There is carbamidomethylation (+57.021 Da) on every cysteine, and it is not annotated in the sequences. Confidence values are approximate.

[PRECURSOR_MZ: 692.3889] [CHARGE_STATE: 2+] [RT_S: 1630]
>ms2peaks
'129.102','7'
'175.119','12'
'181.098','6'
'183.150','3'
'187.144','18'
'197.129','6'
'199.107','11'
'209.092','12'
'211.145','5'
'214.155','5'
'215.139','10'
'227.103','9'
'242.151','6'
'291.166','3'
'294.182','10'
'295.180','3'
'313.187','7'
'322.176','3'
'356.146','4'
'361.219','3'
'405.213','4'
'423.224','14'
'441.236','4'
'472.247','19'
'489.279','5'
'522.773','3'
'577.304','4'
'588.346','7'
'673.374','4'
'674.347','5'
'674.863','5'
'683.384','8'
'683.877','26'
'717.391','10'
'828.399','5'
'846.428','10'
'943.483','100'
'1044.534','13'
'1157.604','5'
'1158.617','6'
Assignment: QLAIIGDDINRR
ID confidence: 90%
Mass error: +0.2 ppm
Taxon: Homo sapiens
Order not fixed by the main ion series: Q1-L2, I4-D7, D8-R11
Peak assignments: 175.119 -> y1; 673.374 -> y5; 242.151 -> b2; 313.187 -> b3; 828.399 -> y7-NH3; 295.180 -> b3-H2O; 214.155 -> a2; 683.384 -> prec-H2O²⁺; 683.877 -> prec-NH3²⁺
Likely interfering peptide: EPLTPEEVQSVR [z=2] - 227.103 -> b2; 361.219 -> y3; 441.236 -> b4; 489.279 -> y4; 588.346 -> y5; 717.391 -> y6; 846.428 -> y7; 943.483 -> y8; 1044.534 -> y9

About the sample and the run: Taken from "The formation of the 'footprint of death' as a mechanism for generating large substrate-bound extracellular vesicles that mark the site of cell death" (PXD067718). The specimen is from Homo sapiens. Sample conditions: strain: A431; treatment: BH3-mimetic cocktail (ABT-737 plus S63845); dose: 2.5 µM ABT-737, 0.5 µM S63845. The proteins underwent trypsin digestion. Instrument used: Orbitrap Eclipse. Fragmentation used: HCD.